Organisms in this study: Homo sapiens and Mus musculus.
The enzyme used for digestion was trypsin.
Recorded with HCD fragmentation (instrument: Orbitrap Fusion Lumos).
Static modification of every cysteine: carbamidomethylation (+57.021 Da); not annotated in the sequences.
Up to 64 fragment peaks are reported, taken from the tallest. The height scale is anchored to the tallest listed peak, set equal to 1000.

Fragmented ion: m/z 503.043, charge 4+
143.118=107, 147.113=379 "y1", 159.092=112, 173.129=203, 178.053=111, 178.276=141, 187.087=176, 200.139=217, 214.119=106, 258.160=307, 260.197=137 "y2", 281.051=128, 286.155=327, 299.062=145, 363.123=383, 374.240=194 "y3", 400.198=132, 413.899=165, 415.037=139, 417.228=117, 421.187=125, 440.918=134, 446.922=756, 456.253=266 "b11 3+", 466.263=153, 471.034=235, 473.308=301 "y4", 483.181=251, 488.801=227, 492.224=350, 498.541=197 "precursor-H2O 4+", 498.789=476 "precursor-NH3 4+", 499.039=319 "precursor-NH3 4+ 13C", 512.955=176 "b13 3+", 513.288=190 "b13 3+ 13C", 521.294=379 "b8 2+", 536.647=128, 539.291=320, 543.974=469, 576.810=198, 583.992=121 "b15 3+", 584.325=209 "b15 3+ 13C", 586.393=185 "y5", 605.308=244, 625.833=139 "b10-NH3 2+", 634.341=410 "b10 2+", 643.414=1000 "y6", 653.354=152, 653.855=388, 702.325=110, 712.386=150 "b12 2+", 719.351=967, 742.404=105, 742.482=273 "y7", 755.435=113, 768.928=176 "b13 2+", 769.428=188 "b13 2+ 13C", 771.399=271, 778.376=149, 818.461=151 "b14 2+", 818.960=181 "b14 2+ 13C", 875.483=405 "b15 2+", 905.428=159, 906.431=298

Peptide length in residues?
17 amino acid residues.

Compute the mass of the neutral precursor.
2008.143 Da, the result of (m/z minus 1.00728) times 4.

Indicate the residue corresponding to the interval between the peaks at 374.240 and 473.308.
gap=99.068; residue=valine (V); residue mass=99.068

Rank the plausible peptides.
EQRLRETKPEVGLVNIK (firm)

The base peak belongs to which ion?
Ion y6 is the peak at m/z 643.414: the last 6 residues (GLVNIK), charge 1+.